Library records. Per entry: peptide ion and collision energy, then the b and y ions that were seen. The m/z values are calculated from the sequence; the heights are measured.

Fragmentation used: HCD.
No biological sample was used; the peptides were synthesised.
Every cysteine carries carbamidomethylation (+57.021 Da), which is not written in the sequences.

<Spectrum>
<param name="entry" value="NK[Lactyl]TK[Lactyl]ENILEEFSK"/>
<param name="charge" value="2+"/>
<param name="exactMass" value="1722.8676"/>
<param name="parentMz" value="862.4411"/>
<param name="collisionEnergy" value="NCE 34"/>
<Mz>147.11 234.14 315.17 381.21 416.21 510.26 639.30 745.37 752.38 865.47 972.50 979.51 1108.55 1308.67 1409.72</Mz>
<abundance>34 34 100 41 17 30 45 5 47 12 13 21 29 20 39</abundance>
<assignment>"y(1)" "y(2)" "b(2)" "y(3)" "b(3)" "y(4)" "y(5)" "b(5)" "y(6)" "y(7)" "b(7)" "y(8)" "y(9)" "y(10)" "y(11)"</assignment>
</Spectrum>

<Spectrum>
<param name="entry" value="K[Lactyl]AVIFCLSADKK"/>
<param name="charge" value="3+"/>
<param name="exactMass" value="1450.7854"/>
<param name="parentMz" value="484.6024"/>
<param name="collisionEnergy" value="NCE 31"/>
<Mz>147.11 275.21 316.19 371.23 396.21 461.27 496.27 548.30 626.34 631.38 661.39 791.41</Mz>
<abundance>100 12 2 27 11 7 6 33 1 7 12 22</abundance>
<assignment>"y(1)" "y(2)" "b(5)²⁺" "b(3)" "b(6)²⁺" "y(4)" "b(8)²⁺" "y(5)" "y(11)²⁺" "b(5)" "y(6)" "b(6)"</assignment>
</Spectrum>

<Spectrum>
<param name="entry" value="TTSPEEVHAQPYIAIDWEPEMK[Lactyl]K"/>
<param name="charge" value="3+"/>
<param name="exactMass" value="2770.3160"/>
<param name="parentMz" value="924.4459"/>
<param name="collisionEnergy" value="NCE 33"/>
<Mz>147.11 203.10 347.23 478.27 607.31 704.36 833.41 881.40 952.44 1019.49 1080.50 1134.51 1177.55 1247.60 1318.63 1340.61 1431.72 1453.70 1524.73 1691.83</Mz>
<abundance>24 10 27 18 5 100 19 7 14 21 31 28 10 17 17 10 6 9 5 6</abundance>
<assignment>"y(1)" "b(2)" "y(2)" "y(3)" "y(4)" "y(5)" "y(6)" "b(8)" "b(9)" "y(7)" "b(10)" "y(8)" "b(11)" "y(9)" "y(10)" "b(12)" "y(11)" "b(13)" "b(14)" "y(13)"</assignment>
</Spectrum>

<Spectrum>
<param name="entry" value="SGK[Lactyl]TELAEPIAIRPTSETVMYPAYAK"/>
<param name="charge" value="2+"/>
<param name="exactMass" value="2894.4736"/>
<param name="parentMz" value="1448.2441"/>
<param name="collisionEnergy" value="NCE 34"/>
<Mz>147.11 218.15 345.18 381.21 446.22 452.25 549.30 575.27 688.35 712.37 759.39 843.41 1004.53</Mz>
<abundance>8 13 25 40 10 4 100 12 9 19 9 9 6</abundance>
<assignment>"y(1)" "y(2)" "b(3)" "y(3)" "b(4)" "y(4)" "y(5)" "b(5)" "b(6)" "y(6)" "b(7)" "y(7)" "y(18)²⁺"</assignment>
</Spectrum>

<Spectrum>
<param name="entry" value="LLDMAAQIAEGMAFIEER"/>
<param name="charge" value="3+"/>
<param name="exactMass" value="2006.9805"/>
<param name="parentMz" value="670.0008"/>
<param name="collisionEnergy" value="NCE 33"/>
<Mz>175.12 227.18 304.16 342.20 347.18 433.20 448.22 473.24 544.28 546.29 615.32 693.36 743.38 764.39 856.46 895.43 927.50 952.46 1081.50 1113.56 1152.54 1265.62 1393.68</Mz>
<abundance>32 21 45 24 2 41 2 3 17 55 24 100 48 95 24 28 5 99 77 10 58 16 5</abundance>
<assignment>"y(1)" "b(2)" "y(2)" "b(3)" "y(5)²⁺" "y(3)" "y(7)²⁺" "b(4)" "b(5)" "y(4)" "b(6)" "y(5)" "b(7)" "y(6)" "b(8)" "y(7)" "b(9)" "y(8)" "y(9)" "b(11)" "y(10)" "y(11)" "y(12)"</assignment>
</Spectrum>

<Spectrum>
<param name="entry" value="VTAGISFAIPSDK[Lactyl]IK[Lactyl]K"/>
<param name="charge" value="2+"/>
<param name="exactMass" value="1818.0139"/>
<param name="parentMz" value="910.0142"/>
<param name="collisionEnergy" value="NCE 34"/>
<Mz>147.11 201.12 272.16 329.18 347.23 442.27 460.31 1290.73 1377.76</Mz>
<abundance>54 25 10 59 70 100 43 14 23</abundance>
<assignment>"y(1)" "b(2)" "b(3)" "b(4)" "y(2)" "b(5)" "y(3)" "y(10)" "y(11)"</assignment>
</Spectrum>

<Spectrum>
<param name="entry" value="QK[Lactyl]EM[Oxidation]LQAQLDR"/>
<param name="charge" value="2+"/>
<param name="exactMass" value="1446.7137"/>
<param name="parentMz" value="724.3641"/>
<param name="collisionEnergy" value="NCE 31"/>
<Mz>175.12 290.15 329.18 365.70 403.23 458.22 495.76 523.25 531.29 602.33 605.26 637.31 660.33 718.34 730.38 843.47 917.44 990.50 1119.55 1319.66</Mz>
<abundance>77 31 23 4 42 22 4 2 36 100 5 5 29 15 82 53 2 21 44 6</abundance>
<assignment>"y(1)" "y(2)" "b(2)" "y(6)²⁺" "y(3)" "b(3)" "y(8)²⁺" "b(8)²⁺" "y(4)" "y(5)" "b(4)" "b(10)²⁺" "y(10)²⁺" "b(5)" "y(6)" "y(7)" "b(7)" "y(8)" "y(9)" "y(10)"</assignment>
</Spectrum>

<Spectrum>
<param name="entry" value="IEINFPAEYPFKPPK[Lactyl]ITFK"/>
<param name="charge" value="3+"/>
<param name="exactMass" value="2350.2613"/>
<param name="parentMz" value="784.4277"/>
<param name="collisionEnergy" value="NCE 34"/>
<Mz>147.11 243.13 294.18 356.22 395.23 451.77 470.26 508.31 617.33 637.88 708.43 719.41 805.48 819.45 867.98 902.53 941.51 998.53 1030.63 1177.70 1274.75 1437.81 1566.86 1637.89 1734.95</Mz>
<abundance>11 92 14 6 18 4 5 13 3 8 4 10 9 4 43 100 9 10 13 4 64 12 4 4 5</abundance>
<assignment>"y(1)" "b(2)" "y(2)" "b(3)" "y(3)" "y(7)²⁺" "b(4)" "y(4)" "b(5)" "y(10)²⁺" "y(5)" "y(11)²⁺" "y(6)" "y(13)²⁺" "y(14)²⁺" "y(7)" "y(15)²⁺" "y(16)²⁺" "y(8)" "y(9)" "y(10)" "y(11)" "y(12)" "y(13)" "y(14)"</assignment>
</Spectrum>

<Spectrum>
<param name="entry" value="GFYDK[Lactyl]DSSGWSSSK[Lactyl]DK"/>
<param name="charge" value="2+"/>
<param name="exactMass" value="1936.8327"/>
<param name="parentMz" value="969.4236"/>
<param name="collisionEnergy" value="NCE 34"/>
<Mz>147.11 205.10 262.14 368.16 462.26 483.19 549.29 636.32 683.30 723.35 728.33 798.33 885.36 909.43 966.45 1053.48 1140.52 1255.54 1455.66 1570.69 1733.75</Mz>
<abundance>8 29 26 11 34 11 46 50 9 100 3 5 3 28 61 47 78 86 28 30 5</abundance>
<assignment>"y(1)" "b(2)" "y(2)" "b(3)" "y(3)" "b(4)" "y(4)" "y(5)" "b(5)" "y(6)" "y(12)²⁺" "b(6)" "b(7)" "y(7)" "y(8)" "y(9)" "y(10)" "y(11)" "y(12)" "y(13)" "y(14)"</assignment>
</Spectrum>

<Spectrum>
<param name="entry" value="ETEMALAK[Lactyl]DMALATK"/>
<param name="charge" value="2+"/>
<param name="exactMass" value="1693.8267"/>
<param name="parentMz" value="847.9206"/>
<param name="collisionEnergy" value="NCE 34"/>
<Mz>147.11 231.10 248.16 319.20 360.14 375.20 432.28 491.18 503.32 562.22 567.32 634.36 749.39 949.50 1020.54 1133.62 1204.66 1335.70 1464.74</Mz>
<abundance>25 27 27 42 51 13 40 4 28 14 4 32 42 66 100 78 46 21 7</abundance>
<assignment>"y(1)" "b(2)" "y(2)" "y(3)" "b(3)" "y(7)²⁺" "y(4)" "b(4)" "y(5)" "b(5)" "y(10)²⁺" "y(6)" "y(7)" "y(8)" "y(9)" "y(10)" "y(11)" "y(12)" "y(13)"</assignment>
</Spectrum>

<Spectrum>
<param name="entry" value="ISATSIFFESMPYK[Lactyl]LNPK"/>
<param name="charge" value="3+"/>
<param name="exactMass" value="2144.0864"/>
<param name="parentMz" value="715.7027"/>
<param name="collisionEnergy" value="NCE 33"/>
<Mz>147.11 201.12 244.17 272.16 358.21 373.21 460.24 466.27 471.29 531.79 573.32 671.41 720.39 834.47 867.46 931.52 996.50 1062.57 1083.54 1149.60 1278.64 1425.71 1572.78</Mz>
<abundance>6 10 19 2 16 3 6 43 13 3 4 15 5 14 2 100 1 7 1 10 4 3 1</abundance>
<assignment>"y(1)" "b(2)" "y(2)" "b(3)" "y(3)" "b(4)" "b(5)" "y(7)²⁺" "y(4)" "y(8)²⁺" "b(6)" "y(5)" "b(7)" "y(6)" "b(8)" "y(7)" "b(9)" "y(8)" "b(10)" "y(9)" "y(10)" "y(11)" "y(12)"</assignment>
</Spectrum>

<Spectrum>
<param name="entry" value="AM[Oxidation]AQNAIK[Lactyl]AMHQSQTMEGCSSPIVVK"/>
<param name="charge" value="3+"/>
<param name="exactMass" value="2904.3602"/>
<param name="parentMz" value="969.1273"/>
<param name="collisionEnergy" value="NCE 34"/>
<Mz>147.11 173.13 219.08 246.18 290.12 345.25 418.18 532.22 555.39 603.26 642.42 716.34 729.45 946.50 1307.63 1383.65</Mz>
<abundance>58 17 98 55 40 70 18 13 100 20 26 7 32 21 8 99</abundance>
<assignment>"y(1)" "y(3)²⁺" "b(2)" "y(2)" "b(3)" "y(3)" "b(4)" "b(5)" "y(5)" "b(6)" "y(6)" "b(7)" "y(7)" "y(9)" "y(12)" "b(12)"</assignment>
</Spectrum>

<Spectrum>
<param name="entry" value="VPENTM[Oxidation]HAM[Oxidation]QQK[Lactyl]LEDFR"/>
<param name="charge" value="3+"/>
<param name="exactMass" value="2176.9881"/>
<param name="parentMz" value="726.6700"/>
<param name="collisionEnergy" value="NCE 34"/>
<Mz>175.12 197.13 219.11 322.19 437.21 522.22 566.26 679.34 688.30 745.86 879.46 926.92 991.44 1007.52 1039.97 1135.57 1282.61 1353.65</Mz>
<abundance>25 7 8 100 8 4 16 33 6 8 29 6 5 15 5 12 7 5</abundance>
<assignment>"y(1)" "b(2)" "y(3)²⁺" "y(2)" "y(3)" "b(9)²⁺" "y(4)" "y(5)" "b(6)" "y(11)²⁺" "y(6)" "y(14)²⁺" "y(15)²⁺" "y(7)" "y(16)²⁺" "y(8)" "y(9)" "y(10)"</assignment>
</Spectrum>

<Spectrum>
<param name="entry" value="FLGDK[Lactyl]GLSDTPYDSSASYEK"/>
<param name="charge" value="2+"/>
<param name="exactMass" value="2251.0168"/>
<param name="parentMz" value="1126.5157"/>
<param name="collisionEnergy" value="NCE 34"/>
<Mz>147.11 261.16 276.16 318.18 526.25 684.32 771.35 886.38 1146.49 1247.54 1362.57 1449.60 1619.71</Mz>
<abundance>18 15 24 19 45 20 48 29 100 34 21 60 27</abundance>
<assignment>"y(1)" "b(2)" "y(2)" "b(3)" "y(4)" "y(6)" "y(7)" "y(8)" "y(10)" "y(11)" "y(12)" "y(13)" "y(15)"</assignment>
</Spectrum>